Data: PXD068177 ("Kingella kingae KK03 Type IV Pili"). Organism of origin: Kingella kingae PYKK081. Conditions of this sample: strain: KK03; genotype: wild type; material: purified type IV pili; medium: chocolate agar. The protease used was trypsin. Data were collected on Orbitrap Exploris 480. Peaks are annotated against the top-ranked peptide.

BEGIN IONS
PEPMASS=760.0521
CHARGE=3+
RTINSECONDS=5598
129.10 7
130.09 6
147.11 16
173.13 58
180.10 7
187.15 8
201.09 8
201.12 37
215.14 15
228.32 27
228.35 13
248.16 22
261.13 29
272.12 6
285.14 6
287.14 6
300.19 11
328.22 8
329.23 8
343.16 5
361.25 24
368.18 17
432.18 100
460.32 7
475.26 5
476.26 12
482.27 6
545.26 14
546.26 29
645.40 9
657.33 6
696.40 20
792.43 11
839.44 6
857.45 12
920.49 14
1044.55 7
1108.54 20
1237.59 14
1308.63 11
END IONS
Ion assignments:
y1 +K 147.11
y2 +T 248.16
y3 +L 361.25
y4 +V 460.32
y6 +NA 645.40
y7 +M[+15.9949] 792.43
y8 +Q 920.49
y10 +GM 1108.54
y11 +E 1237.59
y12 +A 1308.63
b2 +SI 201.12
b3 +V 300.19
b9 857.45
y1-H2O 129.10
y1-NH3 130.09
y10-CH4SO 1044.55
y10-NH3^2+ 546.26
a2 173.13
int LT-CO 187.15
int AE 201.09
int LT 215.14
int AAE 272.12
int SQA 287.14
int AAEA 343.16
Peptide: SIVSQAAEALAEGMQM[+15.9949]NAVLTK
Conf.: confident, 99%
Mass error: +0.0 ppm; Intensity explained: 56%; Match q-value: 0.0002; Protein: Tfp pilus assembly protein PilV (NCTC10529_01294, A0AAX2J533); Measured neutral mass: 2277.134 Da; Order not fixed by the main ion series: S1-I2, S4-A9, G13-M14, N17-A18